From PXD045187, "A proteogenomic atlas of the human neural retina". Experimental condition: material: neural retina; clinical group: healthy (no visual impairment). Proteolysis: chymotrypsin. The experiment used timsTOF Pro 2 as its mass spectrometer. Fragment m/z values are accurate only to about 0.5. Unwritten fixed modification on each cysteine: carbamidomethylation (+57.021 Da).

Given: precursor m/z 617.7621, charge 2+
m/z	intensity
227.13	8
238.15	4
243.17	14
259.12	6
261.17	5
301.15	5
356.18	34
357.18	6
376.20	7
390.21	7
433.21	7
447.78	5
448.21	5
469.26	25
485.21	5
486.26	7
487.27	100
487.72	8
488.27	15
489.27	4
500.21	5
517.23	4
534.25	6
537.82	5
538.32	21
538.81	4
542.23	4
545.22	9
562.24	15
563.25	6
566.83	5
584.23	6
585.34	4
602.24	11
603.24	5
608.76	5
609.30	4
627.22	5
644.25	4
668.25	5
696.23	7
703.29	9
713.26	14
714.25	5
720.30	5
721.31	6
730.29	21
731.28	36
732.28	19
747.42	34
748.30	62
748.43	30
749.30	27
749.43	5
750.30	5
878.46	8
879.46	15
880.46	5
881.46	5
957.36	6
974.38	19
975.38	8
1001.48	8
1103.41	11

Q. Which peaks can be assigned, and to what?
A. y2 261.17, y3 390.21, y4 487.27, b3 376.20, b4 433.21, b5 562.24, b7 748.30, b9 974.38, b10 1103.41, y2-H2O 243.17, y4-H2O 469.26, b5-NH3 545.22, b6-NH3 602.24, b7-H2O 730.29, b7-NH3 731.28, b9-NH3 957.36, a5 534.25, a7 720.30, parent-H2O^2+ 608.76, b5 isotope 563.25, b6-NH3 isotope 603.24, b7-NH3 isotope 732.28, b9 isotope 975.38

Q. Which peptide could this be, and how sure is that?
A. NFNGEGEPEEL
Posterior probability: 99%

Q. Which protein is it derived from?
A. Carbonic anhydrase 2 (CA2, P00918), residues 229 to 239.

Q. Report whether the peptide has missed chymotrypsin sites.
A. Total missed: 1 (after F2).